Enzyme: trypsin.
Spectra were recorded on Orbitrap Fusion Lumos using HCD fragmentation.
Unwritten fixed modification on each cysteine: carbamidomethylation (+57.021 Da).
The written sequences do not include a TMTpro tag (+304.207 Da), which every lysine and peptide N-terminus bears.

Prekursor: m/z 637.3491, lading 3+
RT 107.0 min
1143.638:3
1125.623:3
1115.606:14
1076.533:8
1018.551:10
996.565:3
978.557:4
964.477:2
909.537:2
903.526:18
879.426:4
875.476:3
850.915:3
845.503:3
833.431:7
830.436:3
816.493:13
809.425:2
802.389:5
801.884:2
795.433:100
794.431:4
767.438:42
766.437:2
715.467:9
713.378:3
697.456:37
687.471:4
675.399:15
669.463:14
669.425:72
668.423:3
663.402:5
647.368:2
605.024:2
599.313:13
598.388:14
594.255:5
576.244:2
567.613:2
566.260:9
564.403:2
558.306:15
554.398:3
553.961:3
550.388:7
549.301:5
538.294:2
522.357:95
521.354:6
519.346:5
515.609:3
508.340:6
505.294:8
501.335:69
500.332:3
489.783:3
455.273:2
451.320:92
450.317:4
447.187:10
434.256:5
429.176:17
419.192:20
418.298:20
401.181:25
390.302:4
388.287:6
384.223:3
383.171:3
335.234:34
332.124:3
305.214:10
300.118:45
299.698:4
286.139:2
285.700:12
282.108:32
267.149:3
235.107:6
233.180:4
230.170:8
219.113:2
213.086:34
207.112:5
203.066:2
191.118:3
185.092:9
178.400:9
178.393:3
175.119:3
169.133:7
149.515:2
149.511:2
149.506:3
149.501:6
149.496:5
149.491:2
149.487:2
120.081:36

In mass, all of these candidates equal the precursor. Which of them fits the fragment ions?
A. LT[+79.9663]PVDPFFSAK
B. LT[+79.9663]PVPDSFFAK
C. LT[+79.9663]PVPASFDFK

Pick B, LT[+79.9663]PVPDSFFAK. How many b and y ions match? 8 for A, 11 for B and 9 for C.

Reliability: secure
Ion assignments:
* 120.08 = F immonium
* 185.09 = internal PD-CO
* 191.12 = internal FA-CO
* 203.07 = internal DS
* 207.11 = internal SF-CO
* 213.09 = internal PD
* 219.11 = internal FA
* 235.11 = internal SF
* 282.11 = internal PDS-H2O
* 300.12 = internal PDS
* 305.21 = tag ion
* 390.30 = a1
* 418.30 = b1
* 447.19 = internal PDSF
* 451.32 = y1
* 501.34 = b2-H3PO4
* 522.36 = y2
* 549.30 = y7-H2O++
* 558.31 = y7++
* 594.26 = internal PDSFF
* 598.39 = b3-H3PO4
* 599.31 = b2
* 647.37 = y9-H2O++
* 669.43 = y3
* 697.46 = b4-H3PO4
* 767.44 = a4
* 795.43 = b4
* 816.49 = y4
* 903.53 = y5
* 909.54 = b6-H3PO4
* 996.57 = b7-H3PO4
* 1018.55 = y6
* 1076.53 = b7-H2O
* 1115.61 = y7
* 1143.64 = b8-H3PO4